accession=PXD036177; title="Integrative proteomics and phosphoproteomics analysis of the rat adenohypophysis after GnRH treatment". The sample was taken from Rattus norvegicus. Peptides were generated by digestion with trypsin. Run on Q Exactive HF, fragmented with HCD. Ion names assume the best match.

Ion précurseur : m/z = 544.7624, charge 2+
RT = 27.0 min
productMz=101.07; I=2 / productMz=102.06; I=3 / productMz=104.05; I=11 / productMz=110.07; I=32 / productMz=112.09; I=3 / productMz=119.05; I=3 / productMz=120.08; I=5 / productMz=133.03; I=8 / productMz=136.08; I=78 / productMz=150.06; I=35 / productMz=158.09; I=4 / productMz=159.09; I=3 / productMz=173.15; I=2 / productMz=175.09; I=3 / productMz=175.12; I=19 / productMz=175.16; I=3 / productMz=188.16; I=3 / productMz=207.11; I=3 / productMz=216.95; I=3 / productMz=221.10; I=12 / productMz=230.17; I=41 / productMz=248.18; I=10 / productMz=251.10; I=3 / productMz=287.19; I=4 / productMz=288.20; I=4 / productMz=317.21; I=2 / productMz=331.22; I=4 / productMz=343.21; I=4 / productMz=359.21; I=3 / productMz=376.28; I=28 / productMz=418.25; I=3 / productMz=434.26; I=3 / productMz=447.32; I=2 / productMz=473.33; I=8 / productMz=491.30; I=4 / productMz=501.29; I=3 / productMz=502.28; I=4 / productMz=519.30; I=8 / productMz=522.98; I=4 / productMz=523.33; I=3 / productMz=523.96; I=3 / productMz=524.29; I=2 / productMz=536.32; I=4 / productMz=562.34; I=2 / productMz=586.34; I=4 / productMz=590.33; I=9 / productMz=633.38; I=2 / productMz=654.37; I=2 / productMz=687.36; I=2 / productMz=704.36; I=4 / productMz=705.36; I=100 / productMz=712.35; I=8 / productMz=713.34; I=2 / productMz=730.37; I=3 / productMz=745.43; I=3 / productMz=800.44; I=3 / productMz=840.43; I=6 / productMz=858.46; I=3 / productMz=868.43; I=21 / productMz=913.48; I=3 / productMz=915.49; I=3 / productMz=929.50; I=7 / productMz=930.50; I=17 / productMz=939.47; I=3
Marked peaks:
150.06  y(1)
221.10  y(2)
331.22  b(1)
418.25  b(2)
519.30  b(3)
590.33  b(4)
705.36  b(5)
868.43  b(6)
939.47  b(7)
501.29  b(3)-H2O
687.36  b(5)-H2O
491.30  a(3)
562.34  a(4)
840.43  a(6)
104.05  imm. M
136.08  imm. Y
230.17  tag ion
Peptide call: (tmt)-TSTADYAM [0.99]
Explained intensity: 58% | Bonds covered: 7 of 7 | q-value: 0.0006 | From protein: Fibrinogen gamma chain (Fgg, P02680) | Protein's organism: Rattus norvegicus | Cleavage: one end was not made by the enzyme